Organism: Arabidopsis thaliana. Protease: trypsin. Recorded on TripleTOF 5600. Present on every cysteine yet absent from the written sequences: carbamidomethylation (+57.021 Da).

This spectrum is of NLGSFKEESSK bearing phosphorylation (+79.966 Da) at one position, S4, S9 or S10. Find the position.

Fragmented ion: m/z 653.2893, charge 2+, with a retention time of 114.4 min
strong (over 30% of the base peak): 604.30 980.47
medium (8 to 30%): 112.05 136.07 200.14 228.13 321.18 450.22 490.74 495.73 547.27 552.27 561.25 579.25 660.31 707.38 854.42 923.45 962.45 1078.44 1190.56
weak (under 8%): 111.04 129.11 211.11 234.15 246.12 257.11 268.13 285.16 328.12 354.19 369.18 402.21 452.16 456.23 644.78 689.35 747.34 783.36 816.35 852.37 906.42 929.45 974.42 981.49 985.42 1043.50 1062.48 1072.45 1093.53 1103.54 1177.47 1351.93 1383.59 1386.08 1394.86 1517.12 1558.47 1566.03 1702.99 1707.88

S4 accounts for y4 at 450.22, y5 at 579.25 and y7 at 854.42, which S9 cannot do. S4 accounts for y4 at 450.22, y5 at 579.25 and y7 at 854.42, which S10 cannot do. site: S4 | peptide: NLGS[Phospho]FKEESSK.

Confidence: 99%
Labelled peaks: 200.14 a2, 211.11 b2-NH3, 228.13 b2, 234.15 y2, 268.13 b3-NH3, 285.16 b3, 321.18 y3, 354.19 y6^2, 450.22 y4, 452.16 b4, 490.74 y9-H3PO4^2, 547.27 y10-H3PO4^2, 561.25 y5-H2O, 579.25 y5, 604.30 precursor-H3PO4^2, 644.78 precursor-NH3^2, 689.35 y6-H2O, 854.42 y7, 923.45 y8-H3PO4, 980.47 y9-H3PO4, 985.42 b8, 1072.45 b9, 1078.44 y9